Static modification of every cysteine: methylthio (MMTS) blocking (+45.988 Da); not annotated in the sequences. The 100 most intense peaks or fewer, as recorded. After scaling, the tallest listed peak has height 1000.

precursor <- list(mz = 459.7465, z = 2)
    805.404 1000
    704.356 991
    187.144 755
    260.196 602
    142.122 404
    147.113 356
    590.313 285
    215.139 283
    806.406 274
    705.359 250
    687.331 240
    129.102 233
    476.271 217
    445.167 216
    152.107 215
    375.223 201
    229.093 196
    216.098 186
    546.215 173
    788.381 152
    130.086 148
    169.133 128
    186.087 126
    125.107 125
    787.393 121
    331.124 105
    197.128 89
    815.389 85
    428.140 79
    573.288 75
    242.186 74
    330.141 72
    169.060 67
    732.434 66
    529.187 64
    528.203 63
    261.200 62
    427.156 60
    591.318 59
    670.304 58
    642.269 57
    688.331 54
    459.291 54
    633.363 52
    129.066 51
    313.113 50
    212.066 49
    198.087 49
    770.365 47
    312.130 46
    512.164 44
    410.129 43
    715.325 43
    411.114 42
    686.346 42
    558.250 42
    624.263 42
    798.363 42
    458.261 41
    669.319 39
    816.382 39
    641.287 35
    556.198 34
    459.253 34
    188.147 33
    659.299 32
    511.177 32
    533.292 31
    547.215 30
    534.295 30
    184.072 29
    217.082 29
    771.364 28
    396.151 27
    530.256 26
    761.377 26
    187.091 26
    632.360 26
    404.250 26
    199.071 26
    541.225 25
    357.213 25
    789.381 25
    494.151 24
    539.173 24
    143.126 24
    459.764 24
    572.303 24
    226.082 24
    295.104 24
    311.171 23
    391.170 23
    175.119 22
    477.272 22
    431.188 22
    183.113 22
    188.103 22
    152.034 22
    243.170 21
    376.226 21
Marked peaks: 147.113 = y1 +K, 260.196 = y2 +L, 375.223 = y3 +D, 476.271 = y4 +T, 590.313 = y5 +N, 704.356 = y6 +N, 805.404 = y7 +T, 215.139 = b2 +LT, 659.299 = b6, 129.102 = y1-H2O, 130.086 = y1-NH3, 242.186 = y2-H2O, 243.170 = y2-NH3, 357.213 = y3-H2O, 458.261 = y4-H2O, 572.303 = y5-H2O, 573.288 = y5-NH3, 686.346 = y6-H2O, 687.331 = y6-NH3, 787.393 = y7-H2O, 788.381 = y7-NH3, 197.128 = b2-H2O, 311.171 = b3-H2O, 641.287 = b6-H2O, 642.269 = b6-NH3, 187.144 = a2, 188.103 = internal TN-CO, 198.087 = internal TN-H2O, 199.071 = internal TD-H2O, 216.098 = internal TN, 217.082 = internal TD, 229.093 = internal NN, 312.130 = internal TNN-H2O, 313.113 = internal NTD-H2O, 330.141 = internal TNN, 331.124 = internal NTD, 431.188 = internal TNNT, 445.167 = internal NNTD, 188.147 = a2 isotope, 261.200 = y2 isotope, 376.226 = y3 isotope, 477.272 = y4 isotope, 591.318 = y5 isotope, 688.331 = y6-NH3 isotope, 705.359 = y6 isotope, 789.381 = y7-NH3 isotope, 806.406 = y7 isotope
ID: LTNNTDLK, 99%
Mods: none | Elemental formula: C38H67N11O15 | Precursor error: -3.7 ppm | Backbone bonds with an ion: 7 of 7 | Measured neutral mass: 917.478 Da | Specificity: one end was not made by the enzyme | Residues the ladder does not order: none

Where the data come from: Organism(s): Marchantia polymorpha. The digest was prepared with trypsin. Run on Orbitrap Exploris 480, fragmented with HCD.